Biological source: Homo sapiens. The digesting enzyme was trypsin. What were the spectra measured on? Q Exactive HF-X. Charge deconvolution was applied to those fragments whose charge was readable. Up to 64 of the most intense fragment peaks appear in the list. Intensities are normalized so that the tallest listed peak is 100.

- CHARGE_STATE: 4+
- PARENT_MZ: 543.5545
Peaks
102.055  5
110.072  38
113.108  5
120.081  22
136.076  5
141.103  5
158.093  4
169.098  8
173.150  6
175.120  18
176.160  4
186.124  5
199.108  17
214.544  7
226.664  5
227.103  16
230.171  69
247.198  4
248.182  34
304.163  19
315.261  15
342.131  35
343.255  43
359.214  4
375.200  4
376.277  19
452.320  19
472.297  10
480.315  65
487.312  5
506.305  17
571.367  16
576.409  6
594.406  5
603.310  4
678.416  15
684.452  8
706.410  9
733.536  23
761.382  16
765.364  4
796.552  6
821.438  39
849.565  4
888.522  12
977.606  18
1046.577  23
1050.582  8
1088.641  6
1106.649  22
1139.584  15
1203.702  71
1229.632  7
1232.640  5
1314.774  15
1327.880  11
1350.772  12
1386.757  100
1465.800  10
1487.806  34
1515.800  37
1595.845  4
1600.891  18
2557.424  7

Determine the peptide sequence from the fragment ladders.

The precursor ion (m/z 543.5545, charge 4+) has a neutral mass of 2170.189 Da.

With water plus a proton (19.018) as the starting point, the y ladder from the C-terminus reads:
y1 376.277: +357.259 = K(+229.16)
y2 733.536: +357.259 = K(+229.16)
y4 977.606: +244.070 = a gap, perhaps D + E, or M(+15.99) + P
y5 1106.649: +129.043 = E
y6 1203.702: +97.053 = P
y7 1350.772: +147.070 = F
y8 1465.800: +115.028 = D
Taking the last y ion from MH+ leaves 705.40 = a gap of unknown composition

Take a proton (1.007) as the start and read the b series from the N-terminus:
b1 343.255: +342.248 = L/I with the terminal +229.16
b2 480.315: +137.060 = H
b4 706.410: +226.095 = a gap, perhaps E + P
b5 821.438: +115.028 = D

These steps get as far as (tmt)-LH[226.095 Da]DFPE[244.070 Da]K(tmt)K(tmt), leaving the gaps open. I and L are not distinguished.

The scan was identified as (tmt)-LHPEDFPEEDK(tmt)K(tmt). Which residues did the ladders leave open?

- PE: calculated 226.095, observed 226.095
- ED: calculated 244.070, observed 244.070
The peptide's calculated mass is 2170.188 Da.

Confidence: secure, 99%
Peak assignments:
  376.28 y1
  733.54 y2
  977.61 y4
  1106.65 y5
  1203.70 y6
  1350.77 y7
  1465.80 y8
  343.26 b1
  480.32 b2
  706.41 b4
  821.44 b5
  1088.64 y5-18
  315.26 a1
  452.32 a2
  678.42 a4
  342.13 PED internal
  102.06 Imm-E
  110.07 Imm-H
  120.08 Imm-F
  230.17 tag ion